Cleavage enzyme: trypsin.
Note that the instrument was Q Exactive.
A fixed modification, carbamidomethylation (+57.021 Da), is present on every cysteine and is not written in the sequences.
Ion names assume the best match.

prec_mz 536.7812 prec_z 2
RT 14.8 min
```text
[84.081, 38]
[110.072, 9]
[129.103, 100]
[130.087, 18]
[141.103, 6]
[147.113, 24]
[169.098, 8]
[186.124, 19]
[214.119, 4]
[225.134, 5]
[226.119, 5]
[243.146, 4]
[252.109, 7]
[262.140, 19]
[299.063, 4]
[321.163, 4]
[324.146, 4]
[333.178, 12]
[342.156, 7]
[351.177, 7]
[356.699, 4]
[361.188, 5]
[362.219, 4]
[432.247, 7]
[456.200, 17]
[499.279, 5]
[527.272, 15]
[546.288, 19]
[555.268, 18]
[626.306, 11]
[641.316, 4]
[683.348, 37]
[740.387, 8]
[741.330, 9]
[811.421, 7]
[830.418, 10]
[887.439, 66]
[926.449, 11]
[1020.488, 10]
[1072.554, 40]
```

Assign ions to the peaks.
129.103 y1-H2O | 887.439 y8 | 1072.554 p | 84.081 imm(K-NH3) | 683.348 y6 | 147.113 y1 | 546.288 y5 | 262.140 y2 | 186.124 b2 | 130.087 y1-NH3 | 456.200 GFHN internal | 527.272 b5 | 333.178 y3 | 926.449 b9 | 830.418 y7 | 110.072 imm(H) | 169.098 b2-NH3 | 740.387 b7 | 811.421 b8 | 342.156 GFH internal | 252.109 HN internal | 432.247 y4 | 351.177 HNV internal | 225.134 b3-H2O | 226.119 b3-NH3 | 499.279 a5 | 243.146 b3 | 214.119 NV internal | 321.163 b6^2+ | 641.316 b6

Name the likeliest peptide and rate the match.
GKGFHNVADK
Chance of being right: 0.99

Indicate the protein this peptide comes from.
D-ribose ABC transporter substrate-binding protein (FUT82_10675, A0AAE6M819, Treponema phagedenis), residues 170 to 179 (not unique: other genes encoding it, 1).

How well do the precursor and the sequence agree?
Error +1.6 ppm vs. calculated m/z 536.7803.

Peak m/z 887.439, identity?
At m/z 887.439: y8, corresponding to the last 8 residues (GFHNVADK), charge 1+.